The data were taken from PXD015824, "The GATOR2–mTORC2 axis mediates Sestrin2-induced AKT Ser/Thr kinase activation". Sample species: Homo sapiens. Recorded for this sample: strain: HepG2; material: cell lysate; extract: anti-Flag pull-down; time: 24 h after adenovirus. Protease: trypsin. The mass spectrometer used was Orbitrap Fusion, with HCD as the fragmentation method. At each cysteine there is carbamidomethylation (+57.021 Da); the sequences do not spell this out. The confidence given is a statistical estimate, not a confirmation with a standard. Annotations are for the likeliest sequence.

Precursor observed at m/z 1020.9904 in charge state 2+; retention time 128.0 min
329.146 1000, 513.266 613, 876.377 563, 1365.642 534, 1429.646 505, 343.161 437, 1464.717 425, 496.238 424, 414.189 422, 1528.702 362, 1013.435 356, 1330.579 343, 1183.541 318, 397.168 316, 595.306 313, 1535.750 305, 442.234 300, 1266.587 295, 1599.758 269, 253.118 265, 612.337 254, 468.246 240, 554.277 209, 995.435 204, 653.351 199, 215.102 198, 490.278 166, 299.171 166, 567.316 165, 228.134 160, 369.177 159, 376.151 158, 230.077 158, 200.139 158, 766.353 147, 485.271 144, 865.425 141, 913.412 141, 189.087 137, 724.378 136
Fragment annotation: {"y2": 253.12, "y7": 876.38, "y8": 1013.44, "y10": 1183.54, "y11": 1330.58, "y12": 1429.65, "y13": 1528.70, "y14": 1599.76, "b2": 215.10, "b3": 329.15, "b4": 442.23, "b5": 513.27, "b6": 612.34, "y8-H2O": 995.44, "y12-CH4SO": 1365.64, "y13-CH4SO": 1464.72, "y14-CH4SO": 1535.75, "b5-NH3": 496.24, "b6-NH3": 595.31, "a5": 485.27, "int TS": 189.09, "int NL-CO": 200.14, "int NL": 228.13, "int DN": 230.08, "int NLA": 299.17, "int DNL": 343.16, "int PDY": 376.15}
Assignment: VDNLAVVM(ox)GLHPDYFTSF
Estimated confidence: 0.99
Modifications: oxidation on M8; Elemental formula: C94H137N21O28S; Share of listed intensity explained: 77%; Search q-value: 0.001; From protein: Sestrin-2 (SESN2, P58004); Location: 76-93; Termini: one end was not made by the enzyme; Residues the ladder does not order: V1-D2, G9-L10, P12-T16, S17-F18